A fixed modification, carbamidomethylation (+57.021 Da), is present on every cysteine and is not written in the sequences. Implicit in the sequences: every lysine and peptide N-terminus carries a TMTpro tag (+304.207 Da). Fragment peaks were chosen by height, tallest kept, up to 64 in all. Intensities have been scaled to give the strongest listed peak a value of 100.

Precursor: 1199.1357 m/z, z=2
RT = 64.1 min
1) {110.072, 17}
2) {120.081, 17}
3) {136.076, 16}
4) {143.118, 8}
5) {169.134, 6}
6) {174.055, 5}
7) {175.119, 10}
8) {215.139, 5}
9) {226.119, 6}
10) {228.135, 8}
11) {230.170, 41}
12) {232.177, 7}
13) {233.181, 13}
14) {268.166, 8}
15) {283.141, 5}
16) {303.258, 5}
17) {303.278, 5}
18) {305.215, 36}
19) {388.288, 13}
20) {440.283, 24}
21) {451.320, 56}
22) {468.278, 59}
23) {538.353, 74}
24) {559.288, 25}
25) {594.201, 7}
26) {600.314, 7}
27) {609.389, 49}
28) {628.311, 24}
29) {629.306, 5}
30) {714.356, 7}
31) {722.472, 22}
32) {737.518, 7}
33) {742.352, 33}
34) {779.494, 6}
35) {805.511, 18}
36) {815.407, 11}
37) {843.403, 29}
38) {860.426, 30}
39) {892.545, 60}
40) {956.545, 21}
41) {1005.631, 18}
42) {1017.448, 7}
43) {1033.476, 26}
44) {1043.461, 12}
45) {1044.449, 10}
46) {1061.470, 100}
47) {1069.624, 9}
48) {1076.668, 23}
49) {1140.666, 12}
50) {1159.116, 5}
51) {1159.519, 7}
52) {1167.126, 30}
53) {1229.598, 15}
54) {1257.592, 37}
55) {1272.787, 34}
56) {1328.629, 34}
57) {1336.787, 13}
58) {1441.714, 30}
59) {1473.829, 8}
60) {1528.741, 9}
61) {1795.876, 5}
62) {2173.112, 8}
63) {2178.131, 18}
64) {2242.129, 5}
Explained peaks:
451.320,y1 +K
538.353,y2 +S
609.389,y3 +A
722.472,y4 +L
956.545,y6 +SM[Oxidation]
1069.624,y7 +I
1140.666,y8 +A
1336.787,y10 +PV
468.278,b1 +Y
628.311,b2 +C
742.352,b3 +N
843.403,b4 +T
1061.470,b5 +W[Dioxidation]
1257.592,b7 +PV
1328.629,b8 +A
1441.714,b9 +I
1528.741,b10 +S
805.511,y5-CH4SO
892.545,y6-CH4SO
1005.631,y7-CH4SO
1076.668,y8-CH4SO
1272.787,y10-CH4SO
1043.461,b5-H2O
1044.449,b5-NH3
440.283,a1
600.314,a2
714.356,a3
815.407,a4
1033.476,a5
1229.598,a7
1167.126,p-CH4SO++
268.166,internal PVA
594.201,internal CNTW[Dioxidation]
136.076,imm. Y
305.215,cleaved tag
ID: YCNTW[Dioxidation]PVAISM[Oxidation]LASK - fairly confident, 90%
Elemental formula: C94[13C]14H171N21[15N]4O31S2; Theoretical neutral mass: 2396.2365 Da; Explained intensity: 76%; Bonds covered: 13 of 14; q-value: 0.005; Source protein: Sorbitol dehydrogenase (SORD, Q00796); Organism: Homo sapiens

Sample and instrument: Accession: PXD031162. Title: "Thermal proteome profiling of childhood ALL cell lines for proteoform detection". Organism: Homo sapiens. Cells heated 3 min at 8 temperatures (41–63 °C), freeze-thaw lysis, soluble fraction digested with Lys-C/trypsin, TMTpro 16-plex labeled (two cell lines per set), HiRIEF fractionation (pI 3-10), nanoLC C18 on Q Exactive HF, DDA top5 HCD. Conditions of this sample: material: cells; health: childhood B cell precursor acute lymphoblastic leukemia; extract: soluble protein after heat treatment; fraction: 55. Digestion of the proteins employed trypsin. Setup: Q Exactive HF, HCD.